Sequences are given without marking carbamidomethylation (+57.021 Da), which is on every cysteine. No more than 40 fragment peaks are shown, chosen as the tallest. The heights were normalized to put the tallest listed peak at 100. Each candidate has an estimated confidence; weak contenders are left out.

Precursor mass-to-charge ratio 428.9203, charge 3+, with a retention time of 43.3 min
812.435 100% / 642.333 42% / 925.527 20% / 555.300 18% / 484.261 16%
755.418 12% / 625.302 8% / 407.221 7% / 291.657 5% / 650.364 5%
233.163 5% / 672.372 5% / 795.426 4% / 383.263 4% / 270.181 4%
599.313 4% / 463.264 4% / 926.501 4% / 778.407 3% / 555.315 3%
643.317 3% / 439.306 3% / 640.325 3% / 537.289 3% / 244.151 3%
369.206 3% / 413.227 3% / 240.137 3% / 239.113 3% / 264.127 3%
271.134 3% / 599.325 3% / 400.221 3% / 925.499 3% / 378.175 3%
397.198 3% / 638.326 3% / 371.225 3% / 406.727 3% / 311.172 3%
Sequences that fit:
#1 IFVIGLSAAHTR | 0.99
Cleavages seen: 7 of 11; From protein: Response regulator (NEF87_001210, A0ABY6HN35); Protein positions: 83-94; Species: Candidatus Lokiarchaeum
Labelled peaks: 812.435 = y8, 642.333 = y6, 925.527 = y9, 555.300 = y5, 484.261 = y4, 755.418 = y7, 625.302 = y6-NH3, 233.163 = a2, 383.263 = int(VIGL), 270.181 = int(VIG), 463.264 = y9++, 537.289 = y5-H2O, 369.206 = y7-H2O++, 413.227 = y3, 239.113 = int(HT), 406.727 = y8++

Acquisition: Sample: Candidatus Lokiarchaeum ossiferum. Digestion enzyme: trypsin. For these measurements the instrument was timsTOF HT.